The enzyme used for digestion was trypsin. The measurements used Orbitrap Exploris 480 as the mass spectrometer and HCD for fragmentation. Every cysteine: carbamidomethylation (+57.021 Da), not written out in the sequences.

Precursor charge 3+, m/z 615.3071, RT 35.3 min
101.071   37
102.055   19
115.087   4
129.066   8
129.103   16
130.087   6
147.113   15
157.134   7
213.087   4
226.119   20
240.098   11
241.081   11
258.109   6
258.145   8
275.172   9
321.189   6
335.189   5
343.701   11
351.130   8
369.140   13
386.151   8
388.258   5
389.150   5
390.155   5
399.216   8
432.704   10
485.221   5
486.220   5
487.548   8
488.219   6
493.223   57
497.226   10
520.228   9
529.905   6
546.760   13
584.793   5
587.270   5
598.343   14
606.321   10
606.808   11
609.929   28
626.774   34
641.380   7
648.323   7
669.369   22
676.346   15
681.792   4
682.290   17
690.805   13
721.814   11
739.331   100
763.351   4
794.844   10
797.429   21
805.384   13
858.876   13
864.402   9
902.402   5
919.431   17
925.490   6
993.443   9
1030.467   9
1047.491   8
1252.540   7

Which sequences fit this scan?
ALREQAQQNECQIQK (confidence 99%)

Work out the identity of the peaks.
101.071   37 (imm. Q)
102.055   19 (imm. E)
115.087   4 (?)
129.066   8 (?)
129.103   16 (y1-H2O)
130.087   6 (y1-NH3)
147.113   15 (y1)
157.134   7 (a2)
213.087   4 (?)
226.119   20 (?)
240.098   11 (?)
241.081   11 (?)
258.109   6 (?)
258.145   8 (y2-NH3)
275.172   9 (y2)
321.189   6 (?)
335.189   5 (b6^2)
343.701   11 (?)
351.130   8 (?)
369.140   13 (?)
386.151   8 (?)
388.258   5 (y3)
389.150   5 (?)
390.155   5 (?)
399.216   8 (b7^2)
432.704   10 (?)
485.221   5 (?)
486.220   5 (?)
487.548   8 (?)
488.219   6 (?)
493.223   57 (?)
497.226   10 (?)
520.228   9 (?)
529.905   6 (?)
546.760   13 (?)
584.793   5 (b10^2)
587.270   5 (?)
598.343   14 (?)
606.321   10 (?)
606.808   11 (?)
609.929   28 (?)
626.774   34 (?)
641.380   7 (?)
648.323   7 (?)
669.369   22 (b6)
676.346   15 (y5)
681.792   4 (?)
682.290   17 (?)
690.805   13 (?)
721.814   11 (?)
739.331   100 (?)
763.351   4 (?)
794.844   10 (?)
797.429   21 (b7)
805.384   13 (y6)
858.876   13 (?)
864.402   9 (?)
902.402   5 (y7-NH3)
919.431   17 (y7)
925.490   6 (b8)
993.443   9 (?)
1030.467   9 (y8-NH3)
1047.491   8 (y8)
1252.540   7 (?)

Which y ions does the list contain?
y1, y2, y3, y5, y6, y7 and y8.